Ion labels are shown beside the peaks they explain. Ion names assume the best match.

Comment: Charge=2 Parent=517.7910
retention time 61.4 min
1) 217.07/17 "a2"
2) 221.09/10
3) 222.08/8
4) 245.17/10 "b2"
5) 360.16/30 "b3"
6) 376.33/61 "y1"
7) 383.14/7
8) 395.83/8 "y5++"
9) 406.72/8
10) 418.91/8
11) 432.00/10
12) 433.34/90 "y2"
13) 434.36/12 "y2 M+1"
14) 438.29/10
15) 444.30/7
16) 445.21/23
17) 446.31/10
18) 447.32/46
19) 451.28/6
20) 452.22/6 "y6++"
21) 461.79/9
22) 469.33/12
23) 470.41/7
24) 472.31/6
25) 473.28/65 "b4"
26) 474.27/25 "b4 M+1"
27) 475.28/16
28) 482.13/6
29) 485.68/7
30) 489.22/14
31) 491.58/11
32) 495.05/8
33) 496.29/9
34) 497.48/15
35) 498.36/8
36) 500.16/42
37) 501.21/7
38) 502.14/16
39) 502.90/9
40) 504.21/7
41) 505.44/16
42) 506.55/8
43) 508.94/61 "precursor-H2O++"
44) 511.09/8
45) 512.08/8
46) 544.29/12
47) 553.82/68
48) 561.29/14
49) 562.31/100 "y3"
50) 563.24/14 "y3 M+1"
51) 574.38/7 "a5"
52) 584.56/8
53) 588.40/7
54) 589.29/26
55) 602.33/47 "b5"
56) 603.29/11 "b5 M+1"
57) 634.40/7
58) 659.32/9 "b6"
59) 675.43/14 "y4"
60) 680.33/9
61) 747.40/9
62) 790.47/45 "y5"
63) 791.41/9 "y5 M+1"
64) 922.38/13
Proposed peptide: MIDIEGK[+229.1629]
Posterior probability: 99%
Mods: a TMT 6/10/11-plex tag on K7
Molecular formula: C42[13C]4H80N9[15N]O14S
Precursor mass error: -0.6 ppm
Share of listed intensity explained: 53%
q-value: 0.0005
From protein: Gem-associated protein 5 (GEMIN5, Q8TEQ6)
Residues: 905-911
Taxon: Homo sapiens
Neutral mass: 1033.567 Da
Order not fixed by the main ion series: none

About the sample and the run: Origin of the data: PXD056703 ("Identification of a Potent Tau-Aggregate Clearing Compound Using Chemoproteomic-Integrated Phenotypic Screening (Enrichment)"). Sample origin: Homo sapiens. Chemoproteomic target identification for a tau-aggregate clearing compound: SH-SY5Y cells were treated with photoaffinity/alkyne probe compounds with or without excess competitor compound, and probe-labelled proteins were enriched and quantified by TMT multiplexing. The study aims to find the protein targets (e.g. ER thioredoxin-domain proteins) that mediate tau aggregate clearance. Conditions of this sample: strain: SH-SY5Y; material: cell lysate; extract: streptavidin enrichment of probe-labelled proteins. Enzyme used for proteolysis: trypsin. The mass spectrometer used was Orbitrap Fusion Lumos, with CID as the fragmentation method. Fragment m/z values are accurate only to about 0.5.